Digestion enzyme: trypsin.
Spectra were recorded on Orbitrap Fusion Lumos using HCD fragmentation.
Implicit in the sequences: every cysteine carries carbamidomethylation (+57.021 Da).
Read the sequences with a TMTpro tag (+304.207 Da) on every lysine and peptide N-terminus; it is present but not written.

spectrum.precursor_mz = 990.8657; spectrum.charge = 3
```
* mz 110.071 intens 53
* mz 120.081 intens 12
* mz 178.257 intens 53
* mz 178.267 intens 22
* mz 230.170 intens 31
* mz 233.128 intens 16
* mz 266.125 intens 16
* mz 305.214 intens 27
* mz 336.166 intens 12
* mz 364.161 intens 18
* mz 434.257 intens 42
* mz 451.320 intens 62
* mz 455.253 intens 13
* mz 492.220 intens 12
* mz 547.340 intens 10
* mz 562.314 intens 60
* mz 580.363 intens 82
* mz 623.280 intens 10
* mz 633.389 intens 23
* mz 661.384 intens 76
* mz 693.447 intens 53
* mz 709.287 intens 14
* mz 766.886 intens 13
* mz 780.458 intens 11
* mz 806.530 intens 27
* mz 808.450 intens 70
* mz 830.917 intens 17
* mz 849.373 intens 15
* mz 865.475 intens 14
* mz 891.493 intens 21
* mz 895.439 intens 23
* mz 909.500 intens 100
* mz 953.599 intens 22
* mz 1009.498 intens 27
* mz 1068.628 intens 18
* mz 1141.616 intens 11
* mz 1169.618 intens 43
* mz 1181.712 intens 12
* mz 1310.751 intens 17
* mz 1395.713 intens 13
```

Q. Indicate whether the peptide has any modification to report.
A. No modification to report.

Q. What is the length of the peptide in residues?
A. Number of residues: 19.

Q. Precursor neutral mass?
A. In daltons, 2969.575, from (m/z − 1.00728) × 3.

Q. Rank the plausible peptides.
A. EQVFTPYPEHQELDFLIEK
ID confidence: 0.99

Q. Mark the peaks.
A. 451.320 = y_1; 580.363 = y_2; 693.447 = y_3; 806.530 = y_4; 953.599 = y_5; 1068.628 = y_6; 1181.712 = y_7; 1310.751 = y_8; 434.257 = b_1; 562.314 = b_2; 661.384 = b_3; 808.450 = b_4; 909.500 = b_5; 1169.618 = b_7; 1395.713 = b_9; 766.886 = b_10^2; 830.917 = b_11^2; 895.439 = b_12^2; 1009.498 = b_14^2; 891.493 = b_5-18; 633.389 = a_3; 780.458 = a_4; 1141.616 = a_7; 266.125 = int. HQ; 364.161 = int. PEH; 492.220 = int. PEHQ; 110.071 = imm. H; 120.081 = imm. F; 305.214 = tag ion

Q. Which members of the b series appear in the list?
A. b1, b2, b3, b4, b5, b7, b9, b10, b11, b12 and b14.

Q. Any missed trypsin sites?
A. Zero.